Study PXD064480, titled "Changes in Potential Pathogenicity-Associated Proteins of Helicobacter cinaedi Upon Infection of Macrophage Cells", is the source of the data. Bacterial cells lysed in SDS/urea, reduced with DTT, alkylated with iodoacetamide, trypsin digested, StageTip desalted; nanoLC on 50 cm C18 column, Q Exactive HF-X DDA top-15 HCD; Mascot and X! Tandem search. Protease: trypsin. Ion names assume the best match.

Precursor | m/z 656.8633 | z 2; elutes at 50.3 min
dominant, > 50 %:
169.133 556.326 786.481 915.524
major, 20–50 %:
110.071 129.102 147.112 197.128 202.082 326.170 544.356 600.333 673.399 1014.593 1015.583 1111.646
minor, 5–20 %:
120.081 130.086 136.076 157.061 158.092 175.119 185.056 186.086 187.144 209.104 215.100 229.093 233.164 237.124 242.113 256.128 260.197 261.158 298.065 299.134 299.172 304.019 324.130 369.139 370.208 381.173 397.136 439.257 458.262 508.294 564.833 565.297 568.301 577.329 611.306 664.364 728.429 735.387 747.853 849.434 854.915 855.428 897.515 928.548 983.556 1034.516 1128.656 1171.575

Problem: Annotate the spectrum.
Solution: y1 +K at 147.112 | y5 at 544.356 | y6 +E at 673.399 | y7 +I at 786.481 | y8 +E at 915.524 | y8 2+ at 458.262 | y9 +V at 1014.593 | y10 +P at 1111.646 | y10 2+ at 556.326 | b2 +SN at 202.082 | b3 +P at 299.134 | y1-H2O at 129.102 | y1-NH3 at 130.086 | y8-H2O at 897.515 | b2-NH3 at 185.056 | b4-NH3 at 381.173 | int PV-CO at 169.133 | int PV at 197.128 | int PVE at 326.170 | int PVEI at 439.257

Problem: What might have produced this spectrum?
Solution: SNPVEIEAAVRK
Confidence: 99%
Likely interfering peptide: IFTLHADHGQNASTTTVR [z=3] - y1 at 175.119 | b2 at 261.158 | y5 at 577.329 | y6 at 664.364 | y10 at 1034.516 | y11 at 1171.575